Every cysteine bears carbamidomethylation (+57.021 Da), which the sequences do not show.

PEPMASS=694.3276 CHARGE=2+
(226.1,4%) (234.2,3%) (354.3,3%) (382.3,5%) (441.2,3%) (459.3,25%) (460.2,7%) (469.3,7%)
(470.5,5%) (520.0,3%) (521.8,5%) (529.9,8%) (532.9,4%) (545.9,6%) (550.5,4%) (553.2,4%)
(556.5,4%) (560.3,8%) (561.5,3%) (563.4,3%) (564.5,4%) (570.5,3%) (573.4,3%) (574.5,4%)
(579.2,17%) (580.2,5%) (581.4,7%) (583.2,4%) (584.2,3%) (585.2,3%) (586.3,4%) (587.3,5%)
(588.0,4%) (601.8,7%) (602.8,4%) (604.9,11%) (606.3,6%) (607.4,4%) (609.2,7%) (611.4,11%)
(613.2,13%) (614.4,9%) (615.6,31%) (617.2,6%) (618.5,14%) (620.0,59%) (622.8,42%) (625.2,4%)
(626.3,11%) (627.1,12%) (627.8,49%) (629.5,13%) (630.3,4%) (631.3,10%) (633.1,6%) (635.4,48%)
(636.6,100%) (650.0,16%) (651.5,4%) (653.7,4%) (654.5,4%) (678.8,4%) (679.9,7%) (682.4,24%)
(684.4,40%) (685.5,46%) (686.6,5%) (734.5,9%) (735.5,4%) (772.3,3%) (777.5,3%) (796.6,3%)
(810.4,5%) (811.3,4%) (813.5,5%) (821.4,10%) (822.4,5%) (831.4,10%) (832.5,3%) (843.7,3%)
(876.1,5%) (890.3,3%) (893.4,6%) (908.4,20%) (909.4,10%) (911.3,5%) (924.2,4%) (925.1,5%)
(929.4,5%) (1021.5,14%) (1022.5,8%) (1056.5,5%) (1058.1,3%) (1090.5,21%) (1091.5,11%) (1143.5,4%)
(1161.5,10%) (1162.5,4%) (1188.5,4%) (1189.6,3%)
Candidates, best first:
* KAS[Phospho]LSSSSTPQSK (prob. 98%)
Modifications: phosphorylation on S3; Chemical formula: C53H95N16O25P; Precursor error: +1.0 ppm; Explained intensity: 29%; Bond coverage: 8 of 12; Protein match: Disabled homolog 2 (Dab2, P98078); Neutral mass: 1386.641 Da
Labelled peaks:
- y2, 234.2
- b4-H3PO4, 382.3
- y4-H2O, 441.2
- y4, 459.3
- y4 13C, 460.2
- b5-H3PO4, 469.3
- b6-H3PO4, 556.5
- y5, 560.3
- y5 13C, 561.5
- a6, 626.3
- prec-H2O 2+, 685.5
- y7, 734.5
- y7 13C, 735.5
- b8-H2O, 810.4
- y8, 821.4
- y8 13C, 822.4
- b9-H3PO4, 831.4
- b9-H3PO4 13C, 832.5
- y9-H2O, 890.3
- y9, 908.4
- y9 13C, 909.4
- b9-H2O, 911.3
- b9, 929.4
- y10, 1021.5
- y10 13C, 1022.5
- b11-H3PO4, 1056.5
- y11-H3PO4, 1090.5
- y11-H3PO4 13C, 1091.5
- b12-H3PO4, 1143.5
- y12-H3PO4, 1161.5
- y12-H3PO4 13C, 1162.5
- y11, 1188.5
- y11 13C, 1189.6

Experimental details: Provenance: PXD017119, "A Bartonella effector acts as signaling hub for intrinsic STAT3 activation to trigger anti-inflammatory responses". The biological material was derived from Mus musculus. Acquired on LTQ Orbitrap Elite. Fragment tolerance: 0.5 m/z.